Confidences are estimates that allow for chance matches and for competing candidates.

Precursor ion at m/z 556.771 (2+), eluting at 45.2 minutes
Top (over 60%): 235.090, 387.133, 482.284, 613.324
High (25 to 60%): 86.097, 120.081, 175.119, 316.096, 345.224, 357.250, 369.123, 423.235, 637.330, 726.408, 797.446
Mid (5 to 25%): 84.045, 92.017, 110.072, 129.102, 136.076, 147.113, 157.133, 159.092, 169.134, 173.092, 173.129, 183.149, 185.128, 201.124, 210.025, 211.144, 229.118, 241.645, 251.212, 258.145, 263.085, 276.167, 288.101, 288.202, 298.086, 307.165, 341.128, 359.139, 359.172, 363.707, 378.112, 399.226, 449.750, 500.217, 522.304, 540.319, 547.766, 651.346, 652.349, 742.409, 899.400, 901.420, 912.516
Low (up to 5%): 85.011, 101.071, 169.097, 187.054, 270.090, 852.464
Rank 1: C[+39.9949]ATALMHGLR (75%)
Measured neutral mass: 1111.527 Da
Fragment assignments: [(86.097, "imm L/I"), (110.072, "imm H"), (157.133, "int. AL-CO"), (173.092, "int. AT"), (175.119, "y1"), (185.128, "int. AL"), (187.054, "a2"), (288.101, "a3"), (288.202, "y2"), (298.086, "b3-H2O"), (307.165, "y5 2+"), (316.096, "b3"), (345.224, "y3"), (359.139, "a4"), (363.707, "y6 2+"), (369.123, "b4-H2O"), (387.133, "b4"), (399.226, "y7 2+"), (449.750, "y8 2+"), (482.284, "y4"), (500.217, "b5"), (547.766, "prec-H2O 2+"), (613.324, "y5"), (726.408, "y6"), (797.446, "y7")]

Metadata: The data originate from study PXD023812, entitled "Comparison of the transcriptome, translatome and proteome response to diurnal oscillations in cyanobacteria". Organism(s): Synechocystis sp. PCC 6803 substr. GT-I. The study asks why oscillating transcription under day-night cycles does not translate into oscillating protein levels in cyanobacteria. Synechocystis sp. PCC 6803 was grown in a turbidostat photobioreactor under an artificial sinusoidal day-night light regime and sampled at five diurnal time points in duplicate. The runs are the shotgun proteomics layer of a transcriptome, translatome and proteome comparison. Conditions of this sample: strain: PCC 6803 substrain GT-I; material: cells; medium: BG-11; setting: turbidostat photobioreactor, artificial day-night light regime, 7% CO2. Digest: trypsin. Fragment spectra were generated by HCD and measured on Q Exactive HF.